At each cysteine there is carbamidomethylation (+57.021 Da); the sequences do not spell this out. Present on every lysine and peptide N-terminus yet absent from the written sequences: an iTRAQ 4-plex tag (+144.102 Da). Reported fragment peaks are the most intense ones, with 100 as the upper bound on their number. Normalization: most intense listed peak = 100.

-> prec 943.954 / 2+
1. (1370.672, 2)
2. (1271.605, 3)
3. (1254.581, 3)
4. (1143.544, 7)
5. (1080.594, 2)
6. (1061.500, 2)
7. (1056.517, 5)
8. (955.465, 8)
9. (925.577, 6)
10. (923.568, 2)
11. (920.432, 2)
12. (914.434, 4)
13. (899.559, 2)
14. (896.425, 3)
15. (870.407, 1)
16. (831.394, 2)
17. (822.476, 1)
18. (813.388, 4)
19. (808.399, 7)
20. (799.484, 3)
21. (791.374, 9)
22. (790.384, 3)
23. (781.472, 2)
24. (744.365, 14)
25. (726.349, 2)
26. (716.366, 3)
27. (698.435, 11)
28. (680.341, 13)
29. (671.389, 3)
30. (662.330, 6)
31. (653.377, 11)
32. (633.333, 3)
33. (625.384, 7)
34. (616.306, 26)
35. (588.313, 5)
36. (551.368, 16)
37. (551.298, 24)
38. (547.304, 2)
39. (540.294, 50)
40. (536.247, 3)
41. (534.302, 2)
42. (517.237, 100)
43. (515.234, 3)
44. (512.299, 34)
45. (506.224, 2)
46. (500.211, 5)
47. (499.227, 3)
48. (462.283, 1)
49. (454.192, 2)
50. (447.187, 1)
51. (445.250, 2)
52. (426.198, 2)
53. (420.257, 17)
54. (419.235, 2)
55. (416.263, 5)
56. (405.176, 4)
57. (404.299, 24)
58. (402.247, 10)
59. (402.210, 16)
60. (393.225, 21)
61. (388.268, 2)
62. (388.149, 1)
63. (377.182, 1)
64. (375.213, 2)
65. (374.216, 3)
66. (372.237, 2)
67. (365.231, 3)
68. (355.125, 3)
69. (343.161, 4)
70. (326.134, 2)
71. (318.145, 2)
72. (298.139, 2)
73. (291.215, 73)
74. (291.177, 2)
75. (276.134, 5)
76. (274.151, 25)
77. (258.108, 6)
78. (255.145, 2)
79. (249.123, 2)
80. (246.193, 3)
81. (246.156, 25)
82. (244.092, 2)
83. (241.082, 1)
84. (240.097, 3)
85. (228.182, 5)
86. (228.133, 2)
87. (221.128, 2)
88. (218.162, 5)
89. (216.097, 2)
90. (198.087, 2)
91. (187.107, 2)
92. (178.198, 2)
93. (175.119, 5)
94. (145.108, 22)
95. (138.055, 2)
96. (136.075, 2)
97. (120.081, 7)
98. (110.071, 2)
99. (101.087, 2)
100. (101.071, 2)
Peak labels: 291.215 = y1, 420.257 = y2, 551.298 = y3, 680.341 = y4, 808.399 = y5, 955.465 = y6, 1056.517 = y7, 1143.544 = y8, 1271.605 = y9, 1370.672 = y10, 274.151 = b1, 402.210 = b2, 517.237 = b3, 616.306 = b4, 744.365 = b5, 831.394 = b6, 402.247 = y2-H2O, 662.330 = y4-H2O, 790.384 = y5-H2O, 791.374 = y5-NH3, 1254.581 = y9-NH3, 499.227 = b3-H2O, 500.211 = b3-NH3, 726.349 = b5-H2O, 813.388 = b6-H2O, 914.434 = b7-H2O, 1061.500 = b8-H2O, 246.156 = a1, 374.216 = a2, 588.313 = a4, 716.366 = a5, 198.087 = QS-H2O internal, 216.097 = QS internal, 221.128 = TF-CO internal, 228.133 = VQ internal, 240.097 = QE-H2O internal, 244.092 = QD internal, 249.123 = TF internal, 258.108 = QE internal, 276.134 = FQ internal, 343.161 = QDV internal, 377.182 = TFQ internal, 405.176 = FQE internal, 506.224 = TFQE internal, 101.071 = immonium Q, 120.081 = immonium F, 145.108 = whole tag
Plausible peptides:
  EQDVQSTFQEMEK, 0.99
PTMs: only the fixed ones
Molecular formula: C74[13C]6H127N19[15N]2O29S
Calculated mass: 1885.8971 Da
From protein: 3-oxoacyl-[acyl-carrier-protein] reductase (Cbr4, Q91VT4)
Protein's organism: Mus musculus
Stretches of unproven order: none

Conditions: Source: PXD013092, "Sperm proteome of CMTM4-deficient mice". In terms of species, the sample is from Mus musculus. Proteins were subjected to digestion with trypsin. The peptides were measured on Q Exactive.